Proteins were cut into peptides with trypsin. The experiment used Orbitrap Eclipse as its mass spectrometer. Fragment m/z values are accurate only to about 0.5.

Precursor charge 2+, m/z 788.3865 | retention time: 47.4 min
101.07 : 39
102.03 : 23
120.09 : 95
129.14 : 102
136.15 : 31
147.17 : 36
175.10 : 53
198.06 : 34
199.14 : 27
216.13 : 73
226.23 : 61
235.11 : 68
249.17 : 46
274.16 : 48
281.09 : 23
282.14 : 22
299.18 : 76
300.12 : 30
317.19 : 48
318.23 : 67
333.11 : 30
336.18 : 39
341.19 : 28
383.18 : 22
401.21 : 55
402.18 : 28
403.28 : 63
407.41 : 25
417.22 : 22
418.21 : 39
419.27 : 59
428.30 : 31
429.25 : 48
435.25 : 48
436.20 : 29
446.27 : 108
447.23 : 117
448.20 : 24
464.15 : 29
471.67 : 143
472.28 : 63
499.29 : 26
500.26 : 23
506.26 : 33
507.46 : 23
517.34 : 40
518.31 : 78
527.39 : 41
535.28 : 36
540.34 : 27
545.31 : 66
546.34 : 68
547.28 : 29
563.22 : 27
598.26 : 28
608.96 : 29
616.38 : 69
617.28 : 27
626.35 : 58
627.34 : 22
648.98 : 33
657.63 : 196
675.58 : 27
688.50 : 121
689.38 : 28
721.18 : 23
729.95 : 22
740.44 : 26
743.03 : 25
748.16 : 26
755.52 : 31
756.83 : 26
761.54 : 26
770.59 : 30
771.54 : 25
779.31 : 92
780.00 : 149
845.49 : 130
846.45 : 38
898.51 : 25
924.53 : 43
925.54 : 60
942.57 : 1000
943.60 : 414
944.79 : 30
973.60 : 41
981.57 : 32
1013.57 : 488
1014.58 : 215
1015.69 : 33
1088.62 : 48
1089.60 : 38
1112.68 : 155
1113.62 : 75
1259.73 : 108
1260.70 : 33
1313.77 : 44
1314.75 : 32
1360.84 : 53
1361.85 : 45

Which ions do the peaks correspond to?
175.10 is y1, 403.28 is y3, 518.31 is y4, 845.49 is y7, 942.57 is y8, 471.67 is y8^2, 1013.57 is y9, 1112.68 is y10, 1259.73 is y11, 1360.84 is y12, 216.13 is b2, 317.19 is b3, 924.53 is y8-H2O, 925.54 is y8-NH3, 299.18 is b3-H2O, 446.27 is b4-H2O, 447.23 is b4-NH3, 545.31 is b5-H2O, 546.34 is b5-NH3, 616.38 is b6-H2O, 101.07 is a1, 535.28 is a5, 779.31 is p-H2O^2, 120.09 is imm(F), 448.20 is b4-NH3 isotope, 547.28 is b5-NH3 isotope, 846.45 is y7 isotope, 943.60 is y8 isotope, 1014.58 is y9 isotope, 1113.62 is y10 isotope, 1260.70 is y11 isotope, 1361.85 is y12 isotope

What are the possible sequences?
QSTFVAPPTEDEVR
Posterior probability: 0.99
Lower-ranked matches: n/a